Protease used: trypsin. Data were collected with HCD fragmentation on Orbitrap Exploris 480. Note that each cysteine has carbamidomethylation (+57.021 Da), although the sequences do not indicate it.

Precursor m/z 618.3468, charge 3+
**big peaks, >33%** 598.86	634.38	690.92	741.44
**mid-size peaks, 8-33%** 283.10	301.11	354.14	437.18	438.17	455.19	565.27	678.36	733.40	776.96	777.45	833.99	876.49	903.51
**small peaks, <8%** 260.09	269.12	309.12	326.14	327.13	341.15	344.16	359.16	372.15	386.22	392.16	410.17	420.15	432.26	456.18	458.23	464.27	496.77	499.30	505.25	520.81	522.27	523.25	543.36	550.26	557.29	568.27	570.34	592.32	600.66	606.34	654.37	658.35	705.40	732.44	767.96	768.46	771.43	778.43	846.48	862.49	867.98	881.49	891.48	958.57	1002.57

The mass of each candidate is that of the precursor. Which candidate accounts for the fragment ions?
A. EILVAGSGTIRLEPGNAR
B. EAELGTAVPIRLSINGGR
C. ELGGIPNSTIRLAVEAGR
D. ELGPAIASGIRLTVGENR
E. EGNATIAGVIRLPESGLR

The answer is E. Matched ions (b and y): 2 for A, 1 for B, 2 for C, 2 for D and 14 for E.

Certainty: confident
Peak labels:
283.10	b3-H2O
301.11	b3
344.16	a4
354.14	b4-H2O
372.15	b4
432.26	y4
455.19	b5-H2O
464.27	y8(2+)
520.81	y9(2+)
568.27	b6-H2O
598.86	y11(2+)
634.38	y12(2+)
658.35	y6
690.92	y13(2+)
732.44	y14-H2O(2+)
741.44	y14(2+)
767.96	y15-H2O(2+)
768.46	y15-NH3(2+)
771.43	y7
776.96	y15(2+)
833.99	y16(2+)
862.49	y17(2+)
Another precursor seems to contribute: SFVGLYALPNR/2 at m/z 618.84, with y3 386.22, y4 499.30, y6 733.40, y7 846.48, y8 903.51, y9 1002.57